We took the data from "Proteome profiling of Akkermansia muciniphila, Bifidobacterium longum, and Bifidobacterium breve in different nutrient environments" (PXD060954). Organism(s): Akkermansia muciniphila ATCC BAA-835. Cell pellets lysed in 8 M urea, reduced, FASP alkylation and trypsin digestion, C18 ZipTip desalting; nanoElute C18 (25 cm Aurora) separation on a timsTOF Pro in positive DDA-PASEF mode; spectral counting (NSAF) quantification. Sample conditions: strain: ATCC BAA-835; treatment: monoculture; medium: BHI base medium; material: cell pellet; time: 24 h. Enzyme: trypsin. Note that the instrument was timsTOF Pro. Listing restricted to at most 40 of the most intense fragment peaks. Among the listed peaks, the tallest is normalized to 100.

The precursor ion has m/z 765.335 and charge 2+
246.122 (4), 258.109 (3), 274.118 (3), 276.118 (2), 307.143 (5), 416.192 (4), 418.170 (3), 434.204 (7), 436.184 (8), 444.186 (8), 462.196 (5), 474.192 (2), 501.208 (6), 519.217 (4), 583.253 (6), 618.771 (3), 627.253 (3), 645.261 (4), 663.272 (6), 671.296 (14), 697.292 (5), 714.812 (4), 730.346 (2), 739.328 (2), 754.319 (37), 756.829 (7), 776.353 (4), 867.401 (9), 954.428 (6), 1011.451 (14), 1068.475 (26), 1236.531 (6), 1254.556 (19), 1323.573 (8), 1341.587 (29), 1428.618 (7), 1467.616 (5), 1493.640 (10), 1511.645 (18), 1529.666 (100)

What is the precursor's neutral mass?
Take the m/z, subtract 1.00728, multiply what remains by 2, and you get 1528.655 Da.

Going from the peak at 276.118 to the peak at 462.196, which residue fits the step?
Peak-to-peak difference 186.078; matches tryptophan (W), residue mass 186.079.

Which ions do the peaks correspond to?
307.143 is y2 +C[Carbamidomethyl]K; 436.184 is y3 +E; 583.253 is y4 +F; 697.292 is y5 +N; 754.319 is y6 +G; 867.401 is y7 +L; 434.204 is y7++; 954.428 is y8 +S; 1011.451 is y9 +G; 1068.475 is y10 +G; 1254.556 is y11 +W; 1341.587 is y12 +S; 671.296 is y12++; 1428.618 is y13 +S; 714.812 is y13++; 276.118 is b3 +TSS; 462.196 is b4 +W; 519.217 is b5 +G; 663.272 is b7 +GS; 776.353 is b8 +L; 418.170 is y3-H2O; 618.771 is y11-H2O++; 1323.573 is y12-H2O; 258.109 is b3-H2O; 444.186 is b4-H2O; 501.208 is b5-H2O; 645.261 is b7-H2O; 756.829 is precursor-NH3++; 1529.666 is precursor; 246.122 is int(SW-CO); 274.118 is int(SW)

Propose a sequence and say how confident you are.
  TSSWGGSLGNFEC[Carbamidomethyl]K (0.99)

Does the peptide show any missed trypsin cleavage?
Count: 0.